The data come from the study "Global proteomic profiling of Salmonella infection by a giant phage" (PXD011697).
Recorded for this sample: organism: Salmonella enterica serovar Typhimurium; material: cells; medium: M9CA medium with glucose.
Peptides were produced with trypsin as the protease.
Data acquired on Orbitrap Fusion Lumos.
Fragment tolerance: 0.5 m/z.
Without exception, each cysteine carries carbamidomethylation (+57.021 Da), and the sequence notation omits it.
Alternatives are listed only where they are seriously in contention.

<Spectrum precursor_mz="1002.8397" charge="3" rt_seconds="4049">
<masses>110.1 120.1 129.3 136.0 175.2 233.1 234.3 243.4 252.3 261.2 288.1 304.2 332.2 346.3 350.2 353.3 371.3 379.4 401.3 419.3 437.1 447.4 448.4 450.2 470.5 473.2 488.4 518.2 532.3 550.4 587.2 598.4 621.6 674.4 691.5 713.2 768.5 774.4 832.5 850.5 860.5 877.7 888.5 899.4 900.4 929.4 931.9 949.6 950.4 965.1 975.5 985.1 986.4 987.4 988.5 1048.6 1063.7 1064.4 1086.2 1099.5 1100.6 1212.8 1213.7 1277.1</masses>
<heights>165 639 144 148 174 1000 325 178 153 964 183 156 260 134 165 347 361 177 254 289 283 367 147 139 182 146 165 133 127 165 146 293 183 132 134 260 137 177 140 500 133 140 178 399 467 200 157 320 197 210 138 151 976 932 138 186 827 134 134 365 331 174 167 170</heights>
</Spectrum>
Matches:
#1 IFASYGELPTAHQNSLQTVVHDQVHSK: 0.99
Modifications: none
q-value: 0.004
Measured neutral mass: 3005.497 Da
Stretches of unproven order: I1-F2, Y5-E7, P9-H12, Q13-T18, H21-D22, Q23-V24, H25-K27
Fragment ions:
110.1 Imm-H
120.1 Imm-F
136.0 Imm-Y
233.1 a2
261.2 b2
304.2 a3
332.2 b3
371.3 y3
401.3 b4-H2O
419.3 b4
598.4 y5
768.5 b7
832.5 y7-H2O
850.5 y7
860.5 y15++
929.4 b17++ or y16++
949.6 y8
1048.6 y9
1063.7 y19++